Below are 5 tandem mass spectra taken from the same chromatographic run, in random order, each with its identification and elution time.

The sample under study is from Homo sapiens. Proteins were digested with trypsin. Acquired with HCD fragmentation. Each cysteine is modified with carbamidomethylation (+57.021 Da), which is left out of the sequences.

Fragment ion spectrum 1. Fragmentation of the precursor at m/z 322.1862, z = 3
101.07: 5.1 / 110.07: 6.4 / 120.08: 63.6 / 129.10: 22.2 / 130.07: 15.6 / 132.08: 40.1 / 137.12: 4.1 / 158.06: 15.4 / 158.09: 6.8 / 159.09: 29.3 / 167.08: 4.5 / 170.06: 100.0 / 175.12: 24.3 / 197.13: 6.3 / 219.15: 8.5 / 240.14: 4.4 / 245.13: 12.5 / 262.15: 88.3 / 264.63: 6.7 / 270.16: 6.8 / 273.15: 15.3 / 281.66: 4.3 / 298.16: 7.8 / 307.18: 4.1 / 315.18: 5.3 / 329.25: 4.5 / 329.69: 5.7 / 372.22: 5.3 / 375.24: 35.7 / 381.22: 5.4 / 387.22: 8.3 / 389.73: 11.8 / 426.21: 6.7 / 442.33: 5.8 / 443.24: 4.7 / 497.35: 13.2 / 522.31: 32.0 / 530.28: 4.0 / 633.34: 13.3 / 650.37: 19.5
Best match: WKQFLSR - 0.99
Marked peaks: 101.07 Imm-Q, 120.08 Imm-F, 158.09 b2++, 159.09 Imm-W, 175.12 y1, 245.13 y2-NH3, 262.15 y2, 298.16 b2-NH3, 315.18 b2, 375.24 y3, 381.22 y6-NH3++, 389.73 y6++, 426.21 b3-NH3, 443.24 b3, 522.31 y4, 633.34 y5-NH3, 650.37 y5
Elution time: 36.4 minutes

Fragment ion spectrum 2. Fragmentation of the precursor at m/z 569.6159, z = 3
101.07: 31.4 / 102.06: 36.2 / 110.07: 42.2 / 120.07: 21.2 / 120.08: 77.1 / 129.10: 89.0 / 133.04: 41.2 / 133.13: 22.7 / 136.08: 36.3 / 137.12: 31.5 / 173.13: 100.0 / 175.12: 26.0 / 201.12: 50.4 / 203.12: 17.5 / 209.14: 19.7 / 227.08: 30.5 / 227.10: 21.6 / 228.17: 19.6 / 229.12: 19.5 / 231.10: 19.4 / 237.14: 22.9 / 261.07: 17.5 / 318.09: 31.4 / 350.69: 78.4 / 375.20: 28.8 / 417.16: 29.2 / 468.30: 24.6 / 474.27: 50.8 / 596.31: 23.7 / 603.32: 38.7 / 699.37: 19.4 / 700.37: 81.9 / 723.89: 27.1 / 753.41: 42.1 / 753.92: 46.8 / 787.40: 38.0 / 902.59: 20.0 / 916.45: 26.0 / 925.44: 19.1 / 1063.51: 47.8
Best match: [+43.0058]-GCGVVKFESPEVAER - 0.99
Marked peaks: 102.06 Imm-E, 120.08 Imm-F, 133.04 Imm-C(cam), 175.12 y1, 201.12 internal-EV-CO, 227.10 internal-PE, 228.17 internal-VK, 229.12 internal-EV, 261.07 b2, 318.09 b3, 350.69 y6++, 375.20 y3, 417.16 b4, 474.27 y4, 596.31 y10++, 603.32 y5, 700.37 y6, 723.89 y13++, 787.40 y7, 916.45 y8, 1063.51 y9
Elution time: 53.9 minutes

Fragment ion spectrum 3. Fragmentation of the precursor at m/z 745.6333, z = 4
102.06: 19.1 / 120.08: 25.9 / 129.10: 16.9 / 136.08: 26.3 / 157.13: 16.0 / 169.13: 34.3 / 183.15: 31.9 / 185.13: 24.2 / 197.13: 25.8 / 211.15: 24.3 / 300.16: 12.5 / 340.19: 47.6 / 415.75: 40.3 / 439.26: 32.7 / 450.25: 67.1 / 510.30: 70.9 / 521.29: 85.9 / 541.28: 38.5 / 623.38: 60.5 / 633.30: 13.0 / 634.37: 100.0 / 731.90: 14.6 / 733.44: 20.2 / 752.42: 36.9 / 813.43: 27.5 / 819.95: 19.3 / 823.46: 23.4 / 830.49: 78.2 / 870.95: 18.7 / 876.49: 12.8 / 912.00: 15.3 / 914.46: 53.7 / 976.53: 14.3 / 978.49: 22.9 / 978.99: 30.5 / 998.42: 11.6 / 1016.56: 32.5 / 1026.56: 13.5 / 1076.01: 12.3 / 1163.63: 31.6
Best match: PLEVAIEASNGASDYGNKFGEPVLAGFAR - 0.99
Marked peaks: 102.06 Imm-E, 120.08 Imm-F, 136.08 Imm-Y, 157.13 internal-AI-CO, 169.13 internal-PV-CO, 183.15 a2, 185.13 internal-AI, 197.13 internal-PV, 211.15 b2, 300.16 internal-EVA, 340.19 b3, 415.75 y8++, 439.26 b4, 450.25 y4, 510.30 b5, 521.29 y5, 623.38 b6, 634.37 y6, 731.90 y14++, 733.44 y7, 752.42 b7, 813.43 y15++, 823.46 b8, 830.49 y8, 870.95 y16++, 914.46 y17++, 978.49 y19++, 978.99 y19++ iso1, 1016.56 y10, 1163.63 y11
Elution time: 81.6 minutes

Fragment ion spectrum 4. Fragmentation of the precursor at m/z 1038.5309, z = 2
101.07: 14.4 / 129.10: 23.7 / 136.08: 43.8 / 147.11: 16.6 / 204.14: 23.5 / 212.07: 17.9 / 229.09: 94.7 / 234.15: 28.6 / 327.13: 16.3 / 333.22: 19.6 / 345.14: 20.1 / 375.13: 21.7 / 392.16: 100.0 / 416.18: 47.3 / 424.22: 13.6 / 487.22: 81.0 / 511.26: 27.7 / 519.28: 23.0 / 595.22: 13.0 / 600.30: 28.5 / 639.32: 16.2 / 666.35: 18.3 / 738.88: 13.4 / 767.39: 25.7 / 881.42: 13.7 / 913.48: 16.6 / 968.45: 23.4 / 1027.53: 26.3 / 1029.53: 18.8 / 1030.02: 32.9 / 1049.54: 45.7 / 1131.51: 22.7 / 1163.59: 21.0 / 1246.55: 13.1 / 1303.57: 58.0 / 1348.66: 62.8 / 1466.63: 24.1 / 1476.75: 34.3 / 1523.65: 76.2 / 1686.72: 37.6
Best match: DTQAAIKGQNPNATFGEVSK - 0.99
Marked peaks: 101.07 Imm-Q, 129.10 y1-H2O, 147.11 y1, 234.15 y2, 327.13 b3-H2O, 333.22 y3, 345.14 b3, 416.18 b4, 487.22 b5, 519.28 y5, 600.30 b6, 666.35 y6, 738.88 y14++, 913.48 b9, 1027.53 b10, 1029.53 precursor-H2O++, 1030.02 precursor-NH3++, 1049.54 y10, 1163.59 y11, 1348.66 y13, 1476.75 y14
Further peaks fit a co-eluting peptide: NNYYGYGDYSNQQSGYGK (2+, m/z 1039.44): 204.14 y2, 229.09 b2, 392.16 b3, 424.22 y4, 511.26 y5, 639.32 y6, 881.42 y8, 968.45 y9, 1131.51 y10, 1246.55 y11, 1303.57 y12, 1466.63 y13, 1523.65 y14, 1686.72 y15
Elution time: 39.9 minutes

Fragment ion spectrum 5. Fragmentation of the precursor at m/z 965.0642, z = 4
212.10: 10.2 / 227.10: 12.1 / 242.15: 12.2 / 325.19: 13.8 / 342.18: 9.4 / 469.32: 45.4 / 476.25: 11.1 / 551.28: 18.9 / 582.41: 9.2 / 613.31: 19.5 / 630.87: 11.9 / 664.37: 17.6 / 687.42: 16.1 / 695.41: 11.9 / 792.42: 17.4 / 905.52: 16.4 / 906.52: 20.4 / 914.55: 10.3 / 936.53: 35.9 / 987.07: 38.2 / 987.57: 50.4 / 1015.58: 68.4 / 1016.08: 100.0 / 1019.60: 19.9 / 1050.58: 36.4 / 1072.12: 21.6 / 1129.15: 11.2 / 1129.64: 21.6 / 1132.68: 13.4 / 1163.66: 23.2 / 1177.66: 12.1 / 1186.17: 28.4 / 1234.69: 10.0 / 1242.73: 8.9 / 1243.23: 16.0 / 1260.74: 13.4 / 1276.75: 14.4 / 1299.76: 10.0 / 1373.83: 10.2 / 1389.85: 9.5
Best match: GKGLLPEPNILQLLNNLGPSASLQLLLNPLLHGSAGGK - 0.99
Marked peaks: 212.10 internal-PN, 227.10 internal-PE, 242.15 internal-LQ, 325.19 internal-PNI, 342.18 internal-LNN, 469.32 b5, 476.25 y6, 551.28 internal-PEPNI, 613.31 y7, 630.87 b12++, 664.37 internal-PEPNIL, 687.42 b13++, 695.41 b7, 906.52 b9, 914.55 b17++, 936.53 y10, 987.07 y20++, 987.57 y20++ iso1, 1015.58 y21++, 1016.08 y21++ iso1, 1019.60 b10, 1050.58 y11, 1072.12 y22++, 1129.15 y23++, 1129.64 y23++ iso1, 1132.68 b11, 1163.66 y12, 1177.66 y24-NH3++, 1186.17 y24++, 1234.69 b24++, 1242.73 b12-H2O, 1260.74 b12, 1276.75 y13, 1373.83 b13, 1389.85 y14
Elution time: 95.7 minutes